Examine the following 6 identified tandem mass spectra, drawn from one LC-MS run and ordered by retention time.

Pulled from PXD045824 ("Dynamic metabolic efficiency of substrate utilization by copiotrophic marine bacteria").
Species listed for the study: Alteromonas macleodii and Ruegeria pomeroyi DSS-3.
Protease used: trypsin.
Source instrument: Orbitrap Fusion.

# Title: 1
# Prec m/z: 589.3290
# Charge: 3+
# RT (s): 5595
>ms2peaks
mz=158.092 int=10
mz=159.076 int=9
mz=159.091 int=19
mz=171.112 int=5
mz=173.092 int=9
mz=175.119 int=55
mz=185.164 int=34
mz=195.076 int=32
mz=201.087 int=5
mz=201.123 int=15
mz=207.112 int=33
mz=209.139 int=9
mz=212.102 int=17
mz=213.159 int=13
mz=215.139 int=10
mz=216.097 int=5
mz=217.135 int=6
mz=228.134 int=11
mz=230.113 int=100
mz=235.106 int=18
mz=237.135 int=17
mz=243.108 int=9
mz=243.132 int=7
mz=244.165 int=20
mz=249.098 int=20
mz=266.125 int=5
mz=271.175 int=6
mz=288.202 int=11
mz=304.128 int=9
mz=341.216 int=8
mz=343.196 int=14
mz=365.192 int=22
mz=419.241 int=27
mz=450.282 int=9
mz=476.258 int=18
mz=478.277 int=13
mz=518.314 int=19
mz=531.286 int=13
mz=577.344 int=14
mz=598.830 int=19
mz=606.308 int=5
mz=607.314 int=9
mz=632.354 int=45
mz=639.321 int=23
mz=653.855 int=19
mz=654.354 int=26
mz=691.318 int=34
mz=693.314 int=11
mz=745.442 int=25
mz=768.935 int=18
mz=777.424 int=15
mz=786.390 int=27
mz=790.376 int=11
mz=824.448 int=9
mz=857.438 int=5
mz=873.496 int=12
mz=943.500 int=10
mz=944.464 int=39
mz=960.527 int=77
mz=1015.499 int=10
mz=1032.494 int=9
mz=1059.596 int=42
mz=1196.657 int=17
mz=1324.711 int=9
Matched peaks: [(158.092, "y1-17"), (175.119, "y1"), (185.164, "LV-28 internal"), (209.139, "HV-28 internal"), (212.102, "b2-18"), (213.159, "LV internal"), (216.097, "SQ internal"), (228.134, "VQ internal"), (230.113, "b2"), (237.135, "HV internal"), (266.125, "QH internal"), (271.175, "y2-17"), (288.202, "y2"), (341.216, "QLV internal"), (343.196, "b3"), (365.192, "VQH internal"), (419.241, "y3"), (478.277, "LVQH internal"), (518.314, "y4"), (598.830, "y10^2"), (632.354, "y5"), (653.855, "y11-18^2"), (654.354, "y11-18^2 M+1"), (745.442, "y6"), (768.935, "y13^2"), (824.448, "y14-17^2"), (873.496, "y7"), (943.500, "y8-17"), (960.527, "y8"), (1059.596, "y9"), (1196.657, "y10"), (1324.711, "y11")]
Peptide: TQLVQHVSQLNVMLR [99%]
Molecular formula: C76H132N24O22S | Calculated monoisotopic mass: 1764.9669 Da | Mass error: -1.0 ppm | Matched intensity: 60% | Order not shown by the fragments: T1-Q2

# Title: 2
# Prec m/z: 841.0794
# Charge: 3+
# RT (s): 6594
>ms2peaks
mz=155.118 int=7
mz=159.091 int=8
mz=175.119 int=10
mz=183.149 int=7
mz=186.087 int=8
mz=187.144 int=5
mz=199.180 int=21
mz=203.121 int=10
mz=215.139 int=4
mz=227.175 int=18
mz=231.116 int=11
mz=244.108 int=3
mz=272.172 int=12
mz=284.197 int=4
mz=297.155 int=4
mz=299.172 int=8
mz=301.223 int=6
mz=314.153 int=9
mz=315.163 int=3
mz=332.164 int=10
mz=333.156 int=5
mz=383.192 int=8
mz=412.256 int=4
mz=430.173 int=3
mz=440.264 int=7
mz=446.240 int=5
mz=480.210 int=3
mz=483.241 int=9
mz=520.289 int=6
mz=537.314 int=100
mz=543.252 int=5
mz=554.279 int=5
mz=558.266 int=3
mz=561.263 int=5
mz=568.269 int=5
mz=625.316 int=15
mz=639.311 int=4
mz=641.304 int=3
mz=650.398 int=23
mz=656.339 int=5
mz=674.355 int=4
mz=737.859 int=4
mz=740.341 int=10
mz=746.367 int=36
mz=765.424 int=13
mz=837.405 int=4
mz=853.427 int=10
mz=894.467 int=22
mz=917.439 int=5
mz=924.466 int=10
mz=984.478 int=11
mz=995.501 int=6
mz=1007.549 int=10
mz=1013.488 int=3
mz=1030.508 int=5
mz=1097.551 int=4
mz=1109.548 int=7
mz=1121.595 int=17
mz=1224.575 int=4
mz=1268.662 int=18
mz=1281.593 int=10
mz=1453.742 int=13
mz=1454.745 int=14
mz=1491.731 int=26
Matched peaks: [(159.091, "Imm-W"), (175.119, "y1"), (203.121, "a2"), (231.116, "b2"), (314.153, "b3-18"), (332.164, "b3"), (383.192, "PLGD internal"), (430.173, "GWAD internal"), (483.241, "y4"), (554.279, "y5"), (568.269, "PLGDNA internal"), (625.316, "y6"), (641.304, "y13^2"), (737.859, "y15-17^2"), (740.341, "y7"), (746.367, "y15^2"), (853.427, "y8"), (917.439, "y19^2"), (924.466, "y9"), (995.501, "y10"), (1030.508, "b10"), (1109.548, "y11"), (1224.575, "y12"), (1281.593, "y13"), (1491.731, "y15")]
Peptide: VMTLGWADGVPLGDNAALDAAGHNR [99%]
Molecular formula: C108H169N33O35S | Calculated monoisotopic mass: 2520.2180 Da | Mass error: -0.6 ppm | Matched intensity: 36% | Order not shown by the fragments: V1-M2, L4-W6, A7-V10, P11-L12, G22-N24
Likely co-fragmented peptide: ILGQFNLEDIPPAPR (2+, m/z 840.46): b2 227.175, y2 272.172, b3 284.197, b4 412.256, y4 440.264, y5 537.314, y6 650.398, y7 765.424, y8 894.467, y9 1007.549, y10 1121.595, y11 1268.662, y13 1453.742

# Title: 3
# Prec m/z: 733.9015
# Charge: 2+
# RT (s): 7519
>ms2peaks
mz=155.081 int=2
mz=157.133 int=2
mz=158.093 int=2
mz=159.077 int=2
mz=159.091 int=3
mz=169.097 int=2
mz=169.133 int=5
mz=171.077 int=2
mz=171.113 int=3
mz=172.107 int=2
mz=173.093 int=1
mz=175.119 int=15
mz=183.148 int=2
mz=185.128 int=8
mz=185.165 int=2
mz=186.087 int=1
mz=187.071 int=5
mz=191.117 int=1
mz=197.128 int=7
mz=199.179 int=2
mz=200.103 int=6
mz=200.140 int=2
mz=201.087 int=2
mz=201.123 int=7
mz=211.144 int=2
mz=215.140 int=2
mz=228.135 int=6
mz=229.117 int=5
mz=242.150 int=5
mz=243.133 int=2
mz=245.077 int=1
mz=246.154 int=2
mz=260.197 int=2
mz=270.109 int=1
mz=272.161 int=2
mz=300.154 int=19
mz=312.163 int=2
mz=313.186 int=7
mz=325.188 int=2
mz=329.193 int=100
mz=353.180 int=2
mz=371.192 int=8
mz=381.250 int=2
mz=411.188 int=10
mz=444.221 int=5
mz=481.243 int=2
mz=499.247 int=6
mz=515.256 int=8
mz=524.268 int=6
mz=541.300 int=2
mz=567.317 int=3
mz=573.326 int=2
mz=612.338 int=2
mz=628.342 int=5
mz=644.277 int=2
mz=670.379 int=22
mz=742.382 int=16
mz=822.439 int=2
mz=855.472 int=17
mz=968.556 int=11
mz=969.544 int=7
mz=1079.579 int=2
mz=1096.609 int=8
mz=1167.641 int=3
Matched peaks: [(155.081, "PG internal"), (157.133, "LA-28 internal"), (158.093, "y1-17"), (159.077, "a2"), (172.107, "AQ-28 internal"), (175.119, "y1"), (185.128, "LA internal"), (187.071, "b2"), (200.103, "AQ internal"), (200.140, "LN-28 internal"), (201.123, "DL-28 internal"), (228.135, "LN internal"), (229.117, "DL internal"), (242.150, "QL internal"), (270.109, "DPG internal"), (272.161, "a3"), (300.154, "b3"), (312.163, "y3-17"), (313.186, "LAQ internal"), (329.193, "y3"), (353.180, "b4-18"), (371.192, "b4"), (444.221, "y4"), (481.243, "b5-18"), (499.247, "b5"), (515.256, "y5"), (612.338, "b6"), (628.342, "y6"), (742.382, "y7"), (822.439, "b8-17"), (855.472, "y8"), (968.556, "y9"), (1079.579, "y10-17"), (1096.609, "y10"), (1167.641, "y11")]
Peptide: ADLAQLLNLADPGR [99%]
Molecular formula: C63H107N19O21 | Calculated monoisotopic mass: 1465.7889 Da | Mass error: -0.3 ppm | Matched intensity: 75% | Order not shown by the fragments: A1-D2, P12-G13

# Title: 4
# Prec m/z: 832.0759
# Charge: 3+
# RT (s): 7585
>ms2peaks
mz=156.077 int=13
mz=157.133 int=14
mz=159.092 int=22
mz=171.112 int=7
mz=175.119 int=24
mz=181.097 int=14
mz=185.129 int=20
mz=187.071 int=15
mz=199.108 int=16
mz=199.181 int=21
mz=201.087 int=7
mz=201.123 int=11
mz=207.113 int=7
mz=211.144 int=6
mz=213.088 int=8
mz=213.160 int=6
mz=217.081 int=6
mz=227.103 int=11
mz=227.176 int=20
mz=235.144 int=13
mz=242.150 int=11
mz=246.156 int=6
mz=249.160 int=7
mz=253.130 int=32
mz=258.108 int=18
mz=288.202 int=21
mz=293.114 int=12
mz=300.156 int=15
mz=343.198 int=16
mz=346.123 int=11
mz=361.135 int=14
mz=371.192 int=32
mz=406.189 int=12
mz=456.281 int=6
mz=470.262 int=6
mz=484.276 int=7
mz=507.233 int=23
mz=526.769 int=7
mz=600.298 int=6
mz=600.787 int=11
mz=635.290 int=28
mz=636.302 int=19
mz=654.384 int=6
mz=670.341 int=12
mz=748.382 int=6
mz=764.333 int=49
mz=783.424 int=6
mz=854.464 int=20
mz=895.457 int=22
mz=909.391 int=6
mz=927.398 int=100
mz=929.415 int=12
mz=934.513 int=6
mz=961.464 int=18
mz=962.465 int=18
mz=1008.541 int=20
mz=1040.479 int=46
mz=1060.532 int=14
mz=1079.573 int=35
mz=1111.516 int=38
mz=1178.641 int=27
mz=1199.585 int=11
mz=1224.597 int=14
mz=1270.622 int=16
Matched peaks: [(175.119, "y1"), (199.181, "a2"), (201.087, "AE internal"), (217.081, "SE internal"), (227.176, "b2"), (246.156, "y2"), (258.108, "EQ internal"), (293.114, "YE internal"), (343.198, "ALAS internal"), (346.123, "SEE internal"), (406.189, "y3"), (507.233, "y4"), (635.290, "y5"), (670.341, "b7"), (764.333, "y6"), (783.424, "b8"), (854.464, "b9"), (909.391, "y7-18"), (927.398, "y7"), (1040.479, "y8"), (1111.516, "y9"), (1199.585, "b12"), (1224.597, "y10"), (1270.622, "b13")]
Peptide: LLAEDGALASEEALAIYEQTC(cam)AR [99%]
Molecular formula: C106H172N28O39S | Calculated monoisotopic mass: 2493.2057 Da | Mass error: +0.1 ppm | Matched intensity: 48% | Order not shown by the fragments: A3-A7, S10-E12
Likely co-fragmented peptide: LAGEIVALFDSNALTK (2+, m/z 831.46): b2 185.129, b3 242.150, b4 371.192, b5 484.276, b7 654.384, y7 748.382, y8 895.457, y9 1008.541, y10 1079.573, y11 1178.641

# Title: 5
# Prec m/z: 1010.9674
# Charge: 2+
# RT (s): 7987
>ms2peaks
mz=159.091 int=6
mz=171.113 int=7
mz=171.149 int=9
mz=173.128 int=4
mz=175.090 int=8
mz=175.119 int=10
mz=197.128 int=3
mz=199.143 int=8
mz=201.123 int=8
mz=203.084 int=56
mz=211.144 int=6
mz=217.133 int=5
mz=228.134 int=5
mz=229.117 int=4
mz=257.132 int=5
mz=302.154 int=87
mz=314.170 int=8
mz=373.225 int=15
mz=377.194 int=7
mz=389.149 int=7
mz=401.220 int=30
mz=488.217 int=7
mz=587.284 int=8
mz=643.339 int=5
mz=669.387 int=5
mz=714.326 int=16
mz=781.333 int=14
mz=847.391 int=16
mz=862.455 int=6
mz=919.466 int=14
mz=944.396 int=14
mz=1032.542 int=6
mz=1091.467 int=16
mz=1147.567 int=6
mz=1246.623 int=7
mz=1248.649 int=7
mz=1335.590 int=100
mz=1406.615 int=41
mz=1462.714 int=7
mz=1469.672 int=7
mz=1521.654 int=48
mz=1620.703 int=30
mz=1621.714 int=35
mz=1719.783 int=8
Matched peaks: [(171.113, "AV internal"), (171.149, "VV-28 internal"), (175.090, "a2"), (175.119, "y1"), (199.143, "VV internal"), (203.084, "b2"), (302.154, "b3"), (314.170, "VVD internal"), (373.225, "a4"), (377.194, "y3"), (389.149, "GEMA internal"), (401.220, "b4"), (781.333, "y7"), (944.396, "y8"), (1091.467, "y9"), (1335.590, "y11"), (1406.615, "y12"), (1521.654, "y13"), (1620.703, "y14"), (1621.714, "y14 M+1"), (1719.783, "y15")]
Peptide: MAVVVDAPFFYSMGEMAR [99%]
Molecular formula: C91H137N21O25S3 | Calculated monoisotopic mass: 2019.9257 Da | Mass error: -2.7 ppm | Matched intensity: 77% | Order not shown by the fragments: M1-A2, P8-F9, S12-E15, M16-A17

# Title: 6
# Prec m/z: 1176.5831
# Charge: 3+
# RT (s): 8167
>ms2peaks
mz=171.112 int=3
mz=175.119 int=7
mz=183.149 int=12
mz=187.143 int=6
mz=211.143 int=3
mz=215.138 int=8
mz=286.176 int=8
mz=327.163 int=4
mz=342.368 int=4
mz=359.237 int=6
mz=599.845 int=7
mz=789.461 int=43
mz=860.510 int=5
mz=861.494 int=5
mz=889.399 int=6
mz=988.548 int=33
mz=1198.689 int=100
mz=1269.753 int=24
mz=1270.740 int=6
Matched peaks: [(171.112, "AV internal"), (175.119, "y1"), (183.149, "PI-28 internal"), (187.143, "a2"), (211.143, "PI internal"), (215.138, "b2"), (286.176, "b3"), (327.163, "SAAP internal"), (359.237, "y3"), (599.845, "y12^2"), (789.461, "y7"), (860.510, "y8"), (889.399, "b8-18"), (988.548, "y10"), (1198.689, "y12"), (1269.753, "y13")]
Peptide: TLAVDEDYMFTVTQSVENGSAAPIGAAPYGILAR [90%]
Molecular formula: C156H243N39O52S | Calculated monoisotopic mass: 3526.7290 Da | Mass error: -0.4 ppm | Matched intensity: 95% | Order not shown by the fragments: T1-L2, V4-A21, P23-I24, G25-A26, P28-I31, L32-A33